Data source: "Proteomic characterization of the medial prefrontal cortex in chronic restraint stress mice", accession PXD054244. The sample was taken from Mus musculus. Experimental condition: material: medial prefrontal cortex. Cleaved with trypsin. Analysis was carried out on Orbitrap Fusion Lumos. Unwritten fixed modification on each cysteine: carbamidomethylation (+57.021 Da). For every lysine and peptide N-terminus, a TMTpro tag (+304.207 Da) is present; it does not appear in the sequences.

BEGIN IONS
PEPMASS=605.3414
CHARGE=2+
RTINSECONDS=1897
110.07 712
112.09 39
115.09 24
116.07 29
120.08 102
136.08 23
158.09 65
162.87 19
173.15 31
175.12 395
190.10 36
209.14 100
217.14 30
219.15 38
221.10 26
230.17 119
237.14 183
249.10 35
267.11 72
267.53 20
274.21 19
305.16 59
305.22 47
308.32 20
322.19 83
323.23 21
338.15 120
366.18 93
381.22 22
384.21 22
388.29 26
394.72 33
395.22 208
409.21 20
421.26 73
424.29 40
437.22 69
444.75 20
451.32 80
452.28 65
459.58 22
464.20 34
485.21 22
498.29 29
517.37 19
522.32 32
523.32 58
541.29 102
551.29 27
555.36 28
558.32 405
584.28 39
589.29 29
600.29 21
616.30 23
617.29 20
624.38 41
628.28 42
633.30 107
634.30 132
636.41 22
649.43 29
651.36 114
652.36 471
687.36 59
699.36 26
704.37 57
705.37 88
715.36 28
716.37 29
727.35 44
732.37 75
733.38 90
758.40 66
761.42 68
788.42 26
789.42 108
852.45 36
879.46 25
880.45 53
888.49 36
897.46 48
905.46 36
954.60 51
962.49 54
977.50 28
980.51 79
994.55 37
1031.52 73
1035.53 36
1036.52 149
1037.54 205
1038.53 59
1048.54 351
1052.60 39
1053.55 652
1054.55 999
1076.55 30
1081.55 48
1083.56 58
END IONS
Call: FAEHVFR (confidence 99%)
Formula: C51[13C]7H85N13[15N]2O13; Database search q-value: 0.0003; Observed mass: 1208.668 Da
Fragment annotation: 110.07 [Imm-H] | 652.36 [b3] | 558.32 [y4] | 175.12 [y1] | 395.22 [b4^2] | 338.15 [int(AEH)] | 789.42 [b4] | 541.29 [y4-NH3] | 120.08 [Imm-F] | 322.19 [y2] | 421.26 [y3] | 437.22 [int(AEHV)] | 758.40 [y6] | 452.28 [b1] | 158.09 [y1-NH3] | 305.16 [y2-NH3] | 687.36 [y5] | 523.32 [b2] | 305.22 [cleaved tag] | 624.38 [a3] | 424.29 [a1] | 112.09 [Imm-R-NH3] | 888.49 [b5] | 444.75 [b5^2]